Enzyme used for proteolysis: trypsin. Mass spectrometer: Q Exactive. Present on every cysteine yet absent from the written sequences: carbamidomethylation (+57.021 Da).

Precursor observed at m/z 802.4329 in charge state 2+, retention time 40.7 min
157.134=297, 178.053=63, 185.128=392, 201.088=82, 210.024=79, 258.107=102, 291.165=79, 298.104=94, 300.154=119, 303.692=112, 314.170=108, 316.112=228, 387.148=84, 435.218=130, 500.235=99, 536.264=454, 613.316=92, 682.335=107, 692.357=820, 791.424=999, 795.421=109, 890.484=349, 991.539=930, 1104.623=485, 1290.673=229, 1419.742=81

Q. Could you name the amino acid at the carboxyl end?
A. The residue is lysine (K).

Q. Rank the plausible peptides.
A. LAEGELTVVGVTGSSGK - 0.99

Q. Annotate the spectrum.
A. 791.424 y9, 991.539 y11, 692.357 y8, 1104.623 y12, 536.264 y6, 185.128 b2, 890.484 y10, 157.134 a2, 1290.673 y14, 316.112 int. EGE, 435.218 y5, 300.154 int. GEL, 795.421 b8-H2O, 314.170 b3, 258.107 int. AEG, 500.235 b5, 298.104 int. EGE-H2O, 613.316 b6, 387.148 int. AEGE, 201.088 int. AE, 1419.742 y15, 291.165 y3

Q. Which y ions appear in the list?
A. y3, y5, y6, y8, y9, y10, y11, y12, y14 and y15.

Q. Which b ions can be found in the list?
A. b2, b3, b5 and b6.

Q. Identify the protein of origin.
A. UDP-N-acetylmuramoyl-tripeptide--D-alanyl-D-alanine ligase (murF, A0A9R0P271), residues 122 to 138.

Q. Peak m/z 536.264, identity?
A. The ion y6 accounts for m/z 536.264: the last 6 residues (TGSSGK), charge 1+.